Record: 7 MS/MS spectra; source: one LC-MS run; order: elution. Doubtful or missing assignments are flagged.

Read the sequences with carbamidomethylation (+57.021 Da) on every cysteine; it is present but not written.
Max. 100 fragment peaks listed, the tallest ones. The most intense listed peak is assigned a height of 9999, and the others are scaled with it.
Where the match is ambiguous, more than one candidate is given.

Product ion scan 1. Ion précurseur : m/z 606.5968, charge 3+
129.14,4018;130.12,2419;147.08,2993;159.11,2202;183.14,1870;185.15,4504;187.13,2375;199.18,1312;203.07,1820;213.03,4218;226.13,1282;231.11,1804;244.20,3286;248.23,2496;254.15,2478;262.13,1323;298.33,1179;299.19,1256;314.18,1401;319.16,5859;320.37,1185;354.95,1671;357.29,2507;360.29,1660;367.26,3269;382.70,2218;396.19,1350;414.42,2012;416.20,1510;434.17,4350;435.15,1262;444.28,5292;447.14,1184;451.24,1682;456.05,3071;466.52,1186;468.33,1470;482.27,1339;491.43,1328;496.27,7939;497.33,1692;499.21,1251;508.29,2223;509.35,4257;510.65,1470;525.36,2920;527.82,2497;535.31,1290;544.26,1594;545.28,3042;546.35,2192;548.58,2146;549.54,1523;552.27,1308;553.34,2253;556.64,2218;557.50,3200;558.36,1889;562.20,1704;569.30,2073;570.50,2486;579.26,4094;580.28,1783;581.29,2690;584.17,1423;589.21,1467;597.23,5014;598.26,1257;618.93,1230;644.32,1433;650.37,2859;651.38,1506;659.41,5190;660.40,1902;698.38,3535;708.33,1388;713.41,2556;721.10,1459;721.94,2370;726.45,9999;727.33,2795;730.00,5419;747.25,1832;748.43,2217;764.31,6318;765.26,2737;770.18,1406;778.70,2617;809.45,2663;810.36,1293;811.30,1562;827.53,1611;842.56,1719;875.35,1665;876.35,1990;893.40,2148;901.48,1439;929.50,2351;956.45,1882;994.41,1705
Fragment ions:
ion	m/z
a1 or y1-H2O	129.14
y1	147.08
a2	226.13
b2	254.15
y2	262.13
b5^2	299.19
y3	319.16
b3	367.26
b7^2	414.42
y4-H2O	416.20
y4	434.17
y4 isotope	435.15
b4 or y8^2	496.27
b10-H3PO4^2	570.50
y5	581.29
b5	597.23
b5 isotope	598.26
b6-H2O	708.33
y12^2 or b6	726.45
b13-H3PO4^2	730.00
b7-H2O	809.45
b7-H2O isotope	810.36
y8-H3PO4	893.40
b8	956.45
y9-H3PO4	994.41
Putative peptide: RPLETETENS(+79.97)FDGDK 99%
Modifications: phosphorylation on S10
Calculated mass: 1816.7517 Da
Cleavages seen: 10 of 14
From protein: CWF19-like protein DRN1 (DRN1, P53255)

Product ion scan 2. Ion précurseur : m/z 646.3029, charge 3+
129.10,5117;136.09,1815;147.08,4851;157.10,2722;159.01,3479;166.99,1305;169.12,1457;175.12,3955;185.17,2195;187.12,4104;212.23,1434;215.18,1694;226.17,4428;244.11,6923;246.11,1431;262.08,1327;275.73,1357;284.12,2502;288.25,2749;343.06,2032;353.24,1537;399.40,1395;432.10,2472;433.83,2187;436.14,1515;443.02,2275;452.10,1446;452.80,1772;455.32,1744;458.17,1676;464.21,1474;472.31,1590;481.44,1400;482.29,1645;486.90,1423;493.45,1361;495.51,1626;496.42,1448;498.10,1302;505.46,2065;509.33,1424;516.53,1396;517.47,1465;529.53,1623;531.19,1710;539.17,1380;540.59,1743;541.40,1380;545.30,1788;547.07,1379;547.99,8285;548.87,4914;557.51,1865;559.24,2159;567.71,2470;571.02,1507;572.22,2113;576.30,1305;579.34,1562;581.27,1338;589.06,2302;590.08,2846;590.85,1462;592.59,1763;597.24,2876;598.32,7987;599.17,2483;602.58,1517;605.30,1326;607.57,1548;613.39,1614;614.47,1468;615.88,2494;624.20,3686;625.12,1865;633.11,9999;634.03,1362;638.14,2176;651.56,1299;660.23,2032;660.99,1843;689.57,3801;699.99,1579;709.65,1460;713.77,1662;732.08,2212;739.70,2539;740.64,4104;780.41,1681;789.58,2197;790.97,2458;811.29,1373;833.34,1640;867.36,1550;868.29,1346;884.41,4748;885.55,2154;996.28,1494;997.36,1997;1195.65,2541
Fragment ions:
ion	m/z
y1-H2O	129.10
y1	147.08
b2-H2O	157.10
b2	175.12
y2-NH3	187.12
b3-H2O	244.11
b3	262.08
y7^2 or y11^3	399.40
b11^2	571.02
y11^2	598.32
y12-H3PO4^2	633.11
y6	660.23
y13-H3PO4^2	689.57
b16^2 or y8-NH3	867.36
y8	884.41
y8 isotope	885.55
y11	1195.65
Putative peptide: SSSVTLS(+79.97)PTISHNNNNGK 90%
Modifications: phosphorylation on S7
Calculated mass: 1935.8687 Da
Cleavages seen: 7 of 17
From protein: Zinc finger protein MSN4 (MSN4, P33749)

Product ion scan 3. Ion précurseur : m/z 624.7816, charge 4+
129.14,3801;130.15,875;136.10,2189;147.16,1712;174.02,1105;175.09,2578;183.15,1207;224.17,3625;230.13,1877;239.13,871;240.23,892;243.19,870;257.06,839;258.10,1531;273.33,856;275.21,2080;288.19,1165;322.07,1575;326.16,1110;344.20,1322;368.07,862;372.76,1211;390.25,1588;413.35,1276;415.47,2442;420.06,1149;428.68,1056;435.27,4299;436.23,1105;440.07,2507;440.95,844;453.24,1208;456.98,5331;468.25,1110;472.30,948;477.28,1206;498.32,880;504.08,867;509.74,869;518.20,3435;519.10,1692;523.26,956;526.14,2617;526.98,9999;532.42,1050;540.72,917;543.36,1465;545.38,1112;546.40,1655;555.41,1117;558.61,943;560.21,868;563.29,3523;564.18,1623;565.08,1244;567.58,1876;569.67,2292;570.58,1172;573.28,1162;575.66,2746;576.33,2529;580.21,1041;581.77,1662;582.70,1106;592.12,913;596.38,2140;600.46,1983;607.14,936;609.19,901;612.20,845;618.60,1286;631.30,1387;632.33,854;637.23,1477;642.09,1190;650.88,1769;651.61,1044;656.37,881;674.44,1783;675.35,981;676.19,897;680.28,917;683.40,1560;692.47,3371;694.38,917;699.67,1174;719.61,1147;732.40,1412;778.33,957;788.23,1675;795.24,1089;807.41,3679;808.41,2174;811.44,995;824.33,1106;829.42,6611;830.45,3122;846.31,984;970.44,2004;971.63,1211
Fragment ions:
ion	m/z
Y immonium	136.10
y1	175.09
b3	243.19
y2	288.19
b4-H2O	326.16
b4	344.20
y3	435.27
y3 isotope	436.23
b5	472.30
y4	563.29
y4 isotope	564.18
p-H3PO4^4	600.46
b11^2	631.30
b12-H3PO4^2	650.88
y5	692.47
y6	807.41
y6 isotope	808.41
y7	970.44
y7 isotope	971.63
Putative peptide: GGQTKS(+79.97)DTDKYHQYDEQFIR 50%; alternatively GGQTKSDT(+79.97)DKYHQYDEQFIR 25%; alternatively GGQTKSDTDKY(+79.97)HQYDEQFIR 10%; alternatively GGQT(+79.97)KSDTDKYHQYDEQFIR 10%
Too few site-determining ions to place the modification firmly.
From protein: tRNA threonylcarbamoyladenosine dehydratase 2 (TCD2, P36101)

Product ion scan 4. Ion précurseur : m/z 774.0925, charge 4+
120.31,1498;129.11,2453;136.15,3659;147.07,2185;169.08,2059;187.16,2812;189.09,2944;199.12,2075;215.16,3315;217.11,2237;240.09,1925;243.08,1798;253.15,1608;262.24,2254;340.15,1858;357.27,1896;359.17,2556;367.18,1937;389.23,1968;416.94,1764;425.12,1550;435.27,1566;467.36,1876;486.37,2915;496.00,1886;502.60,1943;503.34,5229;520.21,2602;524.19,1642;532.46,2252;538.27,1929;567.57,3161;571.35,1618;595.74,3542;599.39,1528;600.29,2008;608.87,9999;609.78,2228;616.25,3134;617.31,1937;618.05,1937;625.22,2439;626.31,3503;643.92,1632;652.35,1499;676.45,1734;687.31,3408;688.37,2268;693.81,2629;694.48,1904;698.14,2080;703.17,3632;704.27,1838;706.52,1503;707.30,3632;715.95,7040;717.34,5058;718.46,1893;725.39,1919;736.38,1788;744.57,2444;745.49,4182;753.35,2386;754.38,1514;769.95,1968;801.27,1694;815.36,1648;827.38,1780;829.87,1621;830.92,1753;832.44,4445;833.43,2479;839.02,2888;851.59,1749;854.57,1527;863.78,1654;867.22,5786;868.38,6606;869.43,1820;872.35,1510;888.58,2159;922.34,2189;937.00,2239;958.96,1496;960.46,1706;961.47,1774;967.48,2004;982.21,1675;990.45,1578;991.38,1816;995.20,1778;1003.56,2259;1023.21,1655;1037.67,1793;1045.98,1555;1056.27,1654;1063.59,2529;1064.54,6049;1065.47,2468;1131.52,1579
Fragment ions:
ion	m/z
Y immonium	136.15
y1	147.07
b2	189.09
y3	389.23
y4	503.34
y5	616.25
y6	717.34
y6 isotope	718.46
y7	832.44
y7 isotope	833.43
y15^2	839.02
b15^2	863.78
b16-H3PO4^2	872.35
y16^2	888.58
y9	990.45
b17^2	995.20
b18-H3PO4^2	1003.56
b9	1056.27
b20^2	1131.52
Putative peptide: STSS(+79.97)NHFTNVYVHDGDFDGTDTINNKK 60%; alternatively STSSNHFT(+79.97)NVYVHDGDFDGTDTINNKK 20%; alternatively STSSNHFTNVY(+79.97)VHDGDFDGTDTINNKK 10%; alternatively STS(+79.97)SNHFTNVYVHDGDFDGTDTINNKK 5%
Too few site-determining ions to place the modification firmly.
From protein: SRP-independent targeting protein 1 (SND1, Q04007)

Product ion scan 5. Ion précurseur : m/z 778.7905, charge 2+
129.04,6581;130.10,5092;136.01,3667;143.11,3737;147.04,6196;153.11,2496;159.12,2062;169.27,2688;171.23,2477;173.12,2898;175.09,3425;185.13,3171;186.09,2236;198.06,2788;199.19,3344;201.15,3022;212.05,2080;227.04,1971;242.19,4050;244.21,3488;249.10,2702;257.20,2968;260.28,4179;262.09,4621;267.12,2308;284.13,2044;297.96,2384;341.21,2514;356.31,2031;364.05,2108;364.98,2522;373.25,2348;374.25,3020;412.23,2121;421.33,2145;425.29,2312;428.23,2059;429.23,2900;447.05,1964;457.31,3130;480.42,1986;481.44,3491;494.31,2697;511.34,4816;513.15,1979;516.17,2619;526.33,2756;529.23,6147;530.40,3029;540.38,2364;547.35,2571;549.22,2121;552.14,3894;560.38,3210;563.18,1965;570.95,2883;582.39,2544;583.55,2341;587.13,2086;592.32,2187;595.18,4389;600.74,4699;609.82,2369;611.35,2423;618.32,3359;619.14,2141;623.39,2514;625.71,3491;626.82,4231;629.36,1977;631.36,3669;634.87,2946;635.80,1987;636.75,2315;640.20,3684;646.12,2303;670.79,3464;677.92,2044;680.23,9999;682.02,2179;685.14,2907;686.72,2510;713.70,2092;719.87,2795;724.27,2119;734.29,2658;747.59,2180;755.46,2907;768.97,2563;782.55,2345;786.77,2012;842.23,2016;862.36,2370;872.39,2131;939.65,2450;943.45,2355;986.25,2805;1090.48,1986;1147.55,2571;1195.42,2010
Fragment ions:
ion	m/z
y1-H2O	129.04
b2	143.11
y1	147.04
y2-H2O	242.19
b3	257.20
y2	260.28
y3	373.25
y5-H3PO4	529.23
y4	540.38
b5	570.95
y8	986.25
Putative peptide: AANM(+15.99)S(+79.97)DDESS(+79.97)LIK 60%; alternatively AANM(+15.99)S(+79.97)DDES(+79.97)SLIK 25%
Too few site-determining ions to place the modification firmly.
From protein: AP-1-like transcription factor YAP1 (YAP1, P19880)

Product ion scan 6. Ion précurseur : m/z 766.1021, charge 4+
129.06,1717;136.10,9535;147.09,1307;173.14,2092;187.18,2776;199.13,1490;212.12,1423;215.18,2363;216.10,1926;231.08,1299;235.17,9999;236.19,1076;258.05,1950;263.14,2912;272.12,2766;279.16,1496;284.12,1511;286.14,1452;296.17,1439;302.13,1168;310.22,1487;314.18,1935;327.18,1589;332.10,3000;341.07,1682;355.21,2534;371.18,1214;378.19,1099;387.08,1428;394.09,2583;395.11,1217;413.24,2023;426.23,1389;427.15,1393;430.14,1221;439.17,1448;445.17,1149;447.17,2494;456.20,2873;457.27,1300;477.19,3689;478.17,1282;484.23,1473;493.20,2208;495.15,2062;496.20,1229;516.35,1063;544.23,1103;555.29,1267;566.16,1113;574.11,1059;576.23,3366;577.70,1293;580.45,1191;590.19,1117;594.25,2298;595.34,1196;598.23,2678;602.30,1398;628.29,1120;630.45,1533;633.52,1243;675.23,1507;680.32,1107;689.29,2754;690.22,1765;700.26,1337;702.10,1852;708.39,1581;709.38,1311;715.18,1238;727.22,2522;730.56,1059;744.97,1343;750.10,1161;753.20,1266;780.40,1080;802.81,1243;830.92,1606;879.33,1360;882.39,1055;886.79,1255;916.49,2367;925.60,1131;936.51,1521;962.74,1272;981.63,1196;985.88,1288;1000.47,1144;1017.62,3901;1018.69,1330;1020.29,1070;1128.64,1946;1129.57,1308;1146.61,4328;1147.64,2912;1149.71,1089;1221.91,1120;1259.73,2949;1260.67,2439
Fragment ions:
ion	m/z
y1-H2O	129.06
Y immonium	136.10
y1	147.09
a2	235.17
b2	263.14
y2	310.22
b3	378.19
y3	447.17
b4	493.20
y4	576.23
b5	594.25
b5 isotope	595.34
y5 or b6-H2O	689.29
b8	879.33
y7	916.49
y8-NH3	1000.47
y8	1017.62
y8 isotope	1018.69
y9	1146.61
y9 isotope	1147.64
y19^2	1149.71
y10	1259.73
y10 isotope	1260.67
Putative peptide: VYDDTIGDVDT(+79.97)QEDGVIETNIIEHYK 90%; alternatively VYDDT(+79.97)IGDVDTQEDGVIETNIIEHYK 5%
Too few site-determining ions to place the modification firmly.
Modifications: phosphorylation on T11
Calculated mass: 3060.3489 Da
Cleavages seen: 14 of 25
From protein: High-affinity methionine permease (MUP1, P50276)

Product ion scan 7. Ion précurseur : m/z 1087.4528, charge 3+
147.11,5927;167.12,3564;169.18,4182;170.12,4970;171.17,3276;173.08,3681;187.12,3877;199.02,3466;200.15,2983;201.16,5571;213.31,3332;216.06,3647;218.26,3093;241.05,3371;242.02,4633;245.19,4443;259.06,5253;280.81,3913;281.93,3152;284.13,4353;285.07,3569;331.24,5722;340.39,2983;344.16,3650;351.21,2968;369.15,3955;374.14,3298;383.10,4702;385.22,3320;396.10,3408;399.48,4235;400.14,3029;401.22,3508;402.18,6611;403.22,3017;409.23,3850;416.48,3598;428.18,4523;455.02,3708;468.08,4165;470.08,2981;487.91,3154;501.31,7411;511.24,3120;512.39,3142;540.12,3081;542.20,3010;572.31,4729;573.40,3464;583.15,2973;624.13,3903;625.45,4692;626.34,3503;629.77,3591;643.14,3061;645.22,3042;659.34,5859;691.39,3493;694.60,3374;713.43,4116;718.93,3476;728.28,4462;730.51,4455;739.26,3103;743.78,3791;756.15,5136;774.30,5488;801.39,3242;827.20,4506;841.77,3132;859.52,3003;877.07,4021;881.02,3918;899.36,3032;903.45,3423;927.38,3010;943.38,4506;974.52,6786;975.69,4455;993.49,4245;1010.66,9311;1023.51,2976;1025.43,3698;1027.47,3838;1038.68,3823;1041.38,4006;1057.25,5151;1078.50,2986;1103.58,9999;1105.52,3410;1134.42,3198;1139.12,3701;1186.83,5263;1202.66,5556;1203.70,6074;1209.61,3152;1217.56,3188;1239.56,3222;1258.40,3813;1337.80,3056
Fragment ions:
ion	m/z
y1	147.11
b2	216.06
y2	218.26
y3	331.24
y4	402.18
y5	501.31
y6	572.31
y7	659.34
y8	730.51
y9	859.52
b9-H3PO4	943.38
y10	974.52
y10 isotope	975.69
b9	1041.38
y11	1103.58
y12	1202.66
Putative peptide: NTSNT(+79.97)DDNVDDIGDEEDEVEDEASAVALAK 70%; alternatively NTS(+79.97)NTDDNVDDIGDEEDEVEDEASAVALAK 25%
Too few site-determining ions to place the modification firmly.
From protein: Histone deacetylase complex subunit CTI6 (CTI6, Q08923)

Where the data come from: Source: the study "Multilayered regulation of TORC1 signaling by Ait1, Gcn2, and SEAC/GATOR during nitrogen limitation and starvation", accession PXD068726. Organism of origin: Saccharomyces cerevisiae. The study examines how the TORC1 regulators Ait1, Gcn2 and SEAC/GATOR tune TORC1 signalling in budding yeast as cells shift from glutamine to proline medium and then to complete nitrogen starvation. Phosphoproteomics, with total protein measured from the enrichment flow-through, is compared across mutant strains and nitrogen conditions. Digestion of the proteins employed trypsin. Instrument for these spectra: Orbitrap Fusion Lumos. Fragment tolerance: 0.5 m/z.